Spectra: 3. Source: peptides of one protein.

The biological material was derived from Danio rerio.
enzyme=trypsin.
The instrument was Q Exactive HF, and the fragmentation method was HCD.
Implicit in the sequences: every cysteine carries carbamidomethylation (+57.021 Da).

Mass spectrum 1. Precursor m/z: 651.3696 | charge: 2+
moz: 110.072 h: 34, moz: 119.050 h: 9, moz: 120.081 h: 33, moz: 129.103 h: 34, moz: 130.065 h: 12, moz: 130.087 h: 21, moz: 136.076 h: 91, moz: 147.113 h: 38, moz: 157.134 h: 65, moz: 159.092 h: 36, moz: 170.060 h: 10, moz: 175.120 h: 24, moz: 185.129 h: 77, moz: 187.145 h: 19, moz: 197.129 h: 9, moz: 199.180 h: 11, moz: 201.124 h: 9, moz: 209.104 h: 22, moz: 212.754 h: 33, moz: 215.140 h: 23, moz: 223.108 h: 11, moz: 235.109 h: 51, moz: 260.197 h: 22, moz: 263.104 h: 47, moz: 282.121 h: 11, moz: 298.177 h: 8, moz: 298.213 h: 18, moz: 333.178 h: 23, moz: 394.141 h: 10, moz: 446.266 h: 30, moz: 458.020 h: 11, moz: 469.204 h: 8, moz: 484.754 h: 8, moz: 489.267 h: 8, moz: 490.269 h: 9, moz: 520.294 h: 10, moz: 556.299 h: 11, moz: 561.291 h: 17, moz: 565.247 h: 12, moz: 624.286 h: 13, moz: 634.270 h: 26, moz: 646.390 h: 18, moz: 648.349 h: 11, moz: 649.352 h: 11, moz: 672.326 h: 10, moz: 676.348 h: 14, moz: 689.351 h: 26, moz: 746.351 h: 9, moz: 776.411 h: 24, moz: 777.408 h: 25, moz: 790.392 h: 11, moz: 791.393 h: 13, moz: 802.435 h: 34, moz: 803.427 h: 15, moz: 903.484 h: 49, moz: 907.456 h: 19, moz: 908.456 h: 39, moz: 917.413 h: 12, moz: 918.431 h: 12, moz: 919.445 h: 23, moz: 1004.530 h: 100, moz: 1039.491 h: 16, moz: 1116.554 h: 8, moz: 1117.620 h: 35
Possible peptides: {"ALITTLQDIGEK": 0.99}
Fragment ions:
129.103 y1-H2O
130.087 y1-NH3
147.113 y1
157.134 a2
185.129 b2
298.213 b3
333.178 y3
446.266 y4
561.291 y5
672.326 y6-NH3
689.351 y6
802.435 y7
903.484 y8
1004.530 y9
1117.620 y10
Further peaks fit a co-eluting peptide: DFMMQQTMLR/2 at m/z 650.80, with y1 175.120, b2 263.104, y4 520.294, y5 648.349, y6 776.411, y7 907.456

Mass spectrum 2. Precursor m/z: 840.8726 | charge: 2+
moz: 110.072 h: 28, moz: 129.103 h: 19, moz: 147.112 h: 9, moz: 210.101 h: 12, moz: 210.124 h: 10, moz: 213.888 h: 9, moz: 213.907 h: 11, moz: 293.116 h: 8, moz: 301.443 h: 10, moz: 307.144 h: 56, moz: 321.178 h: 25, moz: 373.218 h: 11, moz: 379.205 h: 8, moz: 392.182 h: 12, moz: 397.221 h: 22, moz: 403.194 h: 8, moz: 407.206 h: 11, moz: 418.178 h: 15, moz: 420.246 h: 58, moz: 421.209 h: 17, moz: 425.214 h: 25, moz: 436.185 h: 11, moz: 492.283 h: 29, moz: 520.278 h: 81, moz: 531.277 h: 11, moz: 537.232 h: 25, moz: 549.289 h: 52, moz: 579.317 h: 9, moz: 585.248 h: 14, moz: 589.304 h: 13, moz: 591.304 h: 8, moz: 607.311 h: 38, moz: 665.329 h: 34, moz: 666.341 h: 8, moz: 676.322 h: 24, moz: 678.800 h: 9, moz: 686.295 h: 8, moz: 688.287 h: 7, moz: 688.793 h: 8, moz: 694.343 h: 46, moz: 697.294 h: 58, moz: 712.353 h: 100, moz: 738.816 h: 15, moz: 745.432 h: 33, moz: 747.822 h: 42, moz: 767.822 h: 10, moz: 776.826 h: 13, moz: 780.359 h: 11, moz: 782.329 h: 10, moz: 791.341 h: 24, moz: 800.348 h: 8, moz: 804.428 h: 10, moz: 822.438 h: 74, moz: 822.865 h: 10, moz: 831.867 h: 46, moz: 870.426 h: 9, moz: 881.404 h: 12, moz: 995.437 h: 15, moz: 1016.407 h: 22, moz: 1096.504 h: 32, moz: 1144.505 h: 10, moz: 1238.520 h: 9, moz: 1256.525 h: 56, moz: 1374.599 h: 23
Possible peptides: {"VSTHCTNTDKTECK": 0.99}
Fragment ions:
110.072 Imm-H
129.103 y1-H2O
147.112 y1
307.144 y2
397.221 a4
407.206 b4-H2O
418.178 y3-H2O
425.214 b4
436.185 y3
537.232 y4
585.248 b5
665.329 y5
678.800 b12-H2O²⁺
686.295 b6
688.287 y11-H2O²⁺
688.793 y11-NH3²⁺
697.294 y11²⁺
738.816 y12-H2O²⁺
747.822 y12²⁺
767.822 b13²⁺
780.359 y6
782.329 b7-H2O
791.341 y13²⁺
800.348 b7
831.867 precursor-H2O²⁺
881.404 y7
995.437 y8
1016.407 b9
1096.504 y9
1144.505 b10
1238.520 y10-H2O
1256.525 y10
1374.599 b12

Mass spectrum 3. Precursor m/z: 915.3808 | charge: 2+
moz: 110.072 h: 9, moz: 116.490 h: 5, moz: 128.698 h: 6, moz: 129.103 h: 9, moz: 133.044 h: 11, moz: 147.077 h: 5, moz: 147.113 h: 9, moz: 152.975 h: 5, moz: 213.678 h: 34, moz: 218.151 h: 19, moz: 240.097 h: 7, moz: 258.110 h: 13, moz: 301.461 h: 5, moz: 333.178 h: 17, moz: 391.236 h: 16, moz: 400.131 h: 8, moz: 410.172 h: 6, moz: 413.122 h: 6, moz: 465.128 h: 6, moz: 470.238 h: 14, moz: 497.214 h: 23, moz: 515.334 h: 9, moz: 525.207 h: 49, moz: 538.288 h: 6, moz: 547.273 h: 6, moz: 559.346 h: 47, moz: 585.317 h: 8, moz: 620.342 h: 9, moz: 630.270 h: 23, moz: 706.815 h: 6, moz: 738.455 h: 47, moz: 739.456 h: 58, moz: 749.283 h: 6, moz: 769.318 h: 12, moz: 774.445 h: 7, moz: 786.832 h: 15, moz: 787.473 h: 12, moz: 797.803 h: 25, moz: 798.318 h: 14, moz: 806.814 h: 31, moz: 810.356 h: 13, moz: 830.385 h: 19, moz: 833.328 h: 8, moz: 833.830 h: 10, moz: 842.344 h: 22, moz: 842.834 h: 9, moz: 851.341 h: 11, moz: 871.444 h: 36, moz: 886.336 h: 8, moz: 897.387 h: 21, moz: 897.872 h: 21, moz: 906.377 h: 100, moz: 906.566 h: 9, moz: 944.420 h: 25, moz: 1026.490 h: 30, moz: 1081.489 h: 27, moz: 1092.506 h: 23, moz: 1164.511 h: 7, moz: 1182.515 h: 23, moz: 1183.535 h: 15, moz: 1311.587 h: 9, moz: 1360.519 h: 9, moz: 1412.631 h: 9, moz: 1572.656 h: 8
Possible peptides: {"EQCTETHNTVCHDAK": 0.99}
Fragment ions:
110.072 Imm-H
129.103 y1-H2O
133.044 Imm-C(cam)
147.113 y1
218.151 y2
240.097 b2-H2O
258.110 b2
333.178 y3
400.131 b3-H2O
470.238 y4
630.270 y5
706.815 y12²⁺
749.283 b6
786.832 y13²⁺
797.803 b13-H2O²⁺
806.814 b13²⁺
830.385 y7
833.328 b14-H2O²⁺
833.830 b14-H2O²⁺ iso1
886.336 b7
906.377 precursor-H2O²⁺
944.420 y8
1081.489 y9
1164.511 y10-H2O
1311.587 y11
1360.519 b11
1412.631 y12
1572.656 y13

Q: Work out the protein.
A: Tumor necrosis factor receptor superfamily member 6 (fas, A0ACD6B665).

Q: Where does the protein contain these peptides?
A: VSTHCTNTDKTECK (50-63), EQCTETHNTVCHDAK (135-149), ALITTLQDIGEK (267-278).

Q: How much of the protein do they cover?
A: 14% coverage, from 41 of 294 residues.